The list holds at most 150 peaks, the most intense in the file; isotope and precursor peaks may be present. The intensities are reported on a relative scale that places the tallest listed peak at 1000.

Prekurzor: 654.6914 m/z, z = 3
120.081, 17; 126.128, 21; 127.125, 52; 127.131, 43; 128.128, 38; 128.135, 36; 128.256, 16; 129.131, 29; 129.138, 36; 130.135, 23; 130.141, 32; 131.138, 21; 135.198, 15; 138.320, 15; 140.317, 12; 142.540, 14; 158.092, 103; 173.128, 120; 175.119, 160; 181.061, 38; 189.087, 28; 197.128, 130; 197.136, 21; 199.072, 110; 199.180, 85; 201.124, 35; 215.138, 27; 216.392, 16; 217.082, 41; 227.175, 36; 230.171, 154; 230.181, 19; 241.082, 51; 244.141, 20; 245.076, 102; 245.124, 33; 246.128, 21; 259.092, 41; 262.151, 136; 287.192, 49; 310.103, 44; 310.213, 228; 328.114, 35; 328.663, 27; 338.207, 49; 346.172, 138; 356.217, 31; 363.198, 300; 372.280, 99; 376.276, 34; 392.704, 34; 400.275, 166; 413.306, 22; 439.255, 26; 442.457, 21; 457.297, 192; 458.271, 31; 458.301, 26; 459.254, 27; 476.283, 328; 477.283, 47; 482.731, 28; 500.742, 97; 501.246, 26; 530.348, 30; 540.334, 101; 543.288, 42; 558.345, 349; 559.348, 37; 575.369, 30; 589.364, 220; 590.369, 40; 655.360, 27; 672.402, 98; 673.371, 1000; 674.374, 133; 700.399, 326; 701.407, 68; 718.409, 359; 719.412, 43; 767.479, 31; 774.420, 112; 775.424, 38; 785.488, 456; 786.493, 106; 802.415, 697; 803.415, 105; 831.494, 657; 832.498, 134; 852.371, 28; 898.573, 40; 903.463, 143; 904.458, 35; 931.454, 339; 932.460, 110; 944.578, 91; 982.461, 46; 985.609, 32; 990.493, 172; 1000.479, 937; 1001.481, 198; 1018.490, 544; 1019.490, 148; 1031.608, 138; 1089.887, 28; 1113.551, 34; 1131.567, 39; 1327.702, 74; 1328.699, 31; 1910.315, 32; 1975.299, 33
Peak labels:
- tag reporter, 126.13
- tag reporter, 127.13
- tag reporter, 127.13
- tag reporter, 128.13
- tag reporter, 128.14
- tag reporter, 129.13
- tag reporter, 129.14
- tag reporter, 130.14
- tag reporter, 130.14
- tag reporter, 131.14
- y1-NH3+, 158.09
- int(SI-CO), 173.13
- y1+, 175.12
- int(TS), 189.09
- int(LT-H2O), 197.13
- int(TD-H2O), 199.07
- int(IL-CO), 199.18
- int(SI), 201.12
- int(LT), 215.14
- int(TD), 217.08
- int(IL), 227.18
- intact tag, 230.17
- int(EE-H2O), 241.08
- y2-H2O+, 244.14
- int(DE), 245.08
- y2-NH3+, 245.12
- int(EE), 259.09
- y2+, 262.15
- b1+, 287.19
- int(ILT[Formyl]-H2O), 338.21
- y3-NH3+, 346.17
- int(ILT[Formyl]), 356.22
- y3+, 363.20
- a2+, 372.28
- b2+, 400.28
- b3+, 457.30
- y4-H2O+, 458.27
- b3+ iso1, 458.30
- y4-NH3+, 459.25
- y4+, 476.28
- y4+ iso1, 477.28
- a4+, 530.35
- b4-H2O+, 540.33
- b4+, 558.35
- b4+ iso1, 559.35
- y5+, 589.36
- y5+ iso1, 590.37
- b5+, 673.37
- b5+ iso1, 674.37
- y6-H2O+, 700.40
- y6-H2O+ iso1, 701.41
- y6+, 718.41
- y6+ iso1, 719.41
- a6+, 774.42
- a6+ iso1, 775.42
- b6+, 802.42
- b6+ iso1, 803.42
- y7+, 831.49
- y7+ iso1, 832.50
- a7+, 903.46
- b7+, 931.45
- b7+ iso1, 932.46
- y8+, 944.58
- a8+, 990.49
- b8-H2O+, 1000.48
- b8-H2O+ iso1, 1001.48
- b8+, 1018.49
- b8+ iso1, 1019.49
- y9+, 1031.61
- b9+, 1131.57
Likeliest peptide: [TMT6plex]-GLGTDEESILT[Formyl]LLTSR
Chance of being right: 90%
Modifications: a TMT 6/10/11-plex tag on the N-terminus and formylation on T11
Matched intensity: 84%
From protein: Annexin A5 (ANXA5, P08758)
Organism: Homo sapiens
Order taken from the database: none

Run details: The sample was obtained from Homo sapiens. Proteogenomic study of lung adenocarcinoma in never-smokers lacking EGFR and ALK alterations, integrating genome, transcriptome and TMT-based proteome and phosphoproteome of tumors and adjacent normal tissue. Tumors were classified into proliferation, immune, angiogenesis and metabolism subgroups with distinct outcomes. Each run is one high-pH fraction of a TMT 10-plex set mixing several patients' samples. Sample details: material: lung tissue; clinical group: never-smoker lung adenocarcinoma without EGFR or ALK alteration; extract: tryptic peptides, high-pH reversed-phase fraction, global proteome; fraction: 20. The proteins had been digested by trypsin. Measured on Q Exactive (HCD).